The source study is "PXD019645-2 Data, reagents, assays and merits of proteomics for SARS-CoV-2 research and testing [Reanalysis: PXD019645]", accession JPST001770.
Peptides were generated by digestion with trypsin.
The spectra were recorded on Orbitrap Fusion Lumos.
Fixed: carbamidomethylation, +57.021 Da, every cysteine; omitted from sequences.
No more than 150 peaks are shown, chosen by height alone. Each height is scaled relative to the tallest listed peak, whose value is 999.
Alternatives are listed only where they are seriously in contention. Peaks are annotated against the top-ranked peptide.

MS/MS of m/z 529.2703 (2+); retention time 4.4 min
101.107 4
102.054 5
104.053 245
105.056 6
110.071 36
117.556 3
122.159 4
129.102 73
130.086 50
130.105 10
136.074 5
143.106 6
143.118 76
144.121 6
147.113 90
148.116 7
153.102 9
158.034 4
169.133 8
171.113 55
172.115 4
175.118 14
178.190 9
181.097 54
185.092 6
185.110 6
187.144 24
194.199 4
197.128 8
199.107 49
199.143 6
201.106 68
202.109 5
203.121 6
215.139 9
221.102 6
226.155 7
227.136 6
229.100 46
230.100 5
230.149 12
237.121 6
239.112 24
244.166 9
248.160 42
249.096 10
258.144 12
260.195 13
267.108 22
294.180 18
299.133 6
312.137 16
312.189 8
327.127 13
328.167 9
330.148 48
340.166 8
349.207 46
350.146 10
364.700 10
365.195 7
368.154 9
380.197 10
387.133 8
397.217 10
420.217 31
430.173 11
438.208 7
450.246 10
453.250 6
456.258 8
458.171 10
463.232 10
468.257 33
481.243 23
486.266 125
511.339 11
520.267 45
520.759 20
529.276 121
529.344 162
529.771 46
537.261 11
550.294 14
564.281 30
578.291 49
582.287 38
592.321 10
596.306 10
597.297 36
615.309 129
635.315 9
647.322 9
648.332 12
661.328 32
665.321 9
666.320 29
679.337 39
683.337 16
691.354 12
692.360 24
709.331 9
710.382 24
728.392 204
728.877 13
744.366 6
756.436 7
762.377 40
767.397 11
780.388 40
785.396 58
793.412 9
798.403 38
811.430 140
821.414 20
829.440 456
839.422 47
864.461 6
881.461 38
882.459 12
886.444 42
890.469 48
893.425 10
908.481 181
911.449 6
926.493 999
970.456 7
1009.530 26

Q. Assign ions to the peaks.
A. 147.11 y1 +K, 248.16 y2 +T, 349.21 y3 +T, 486.27 y4 +H, 615.31 y5 +E, 728.39 y6 +L, 364.70 y6++, 829.44 y7 +T, 926.49 y8 +P, 229.10 b2 +MP, 330.15 b3 +T, 709.33 b6 +LEH, 129.10 y1-H2O, 130.09 y1-NH3, 230.15 y2-H2O, 468.26 y4-H2O, 597.30 y5-H2O, 710.38 y6-H2O, 811.43 y7-H2O, 908.48 y8-H2O, 312.14 b3-H2O, 893.43 b8-H2O, 201.11 a2, 520.27 prec-H2O++, 520.76 prec-NH3++, 171.11 internal PT-CO, 181.10 internal PT-H2O, 187.14 internal TL-CO, 197.13 internal TL-H2O, 199.11 internal PT, 215.14 internal TL, 221.10 internal HT-H2O, 239.11 internal HT, 249.10 internal EH-H2O, 267.11 internal EH, 294.18 internal PTL-H2O, 312.19 internal PTL, 350.15 internal EHT-H2O, 368.15 internal EHT, 481.24 internal TLEH, 578.29 internal PTLEH, 679.34 internal PTLEHT, 101.11 immonium K, 102.05 immonium E, 104.05 immonium M, 110.07 immonium H, 105.06 immonium M 13C, 130.11 y1-H2O 13C, 148.12 y1 13C, 172.12 internal PT-CO 13C, 202.11 a2 13C

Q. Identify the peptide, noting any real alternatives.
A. MPTLEHTTK
Confidence: 0.99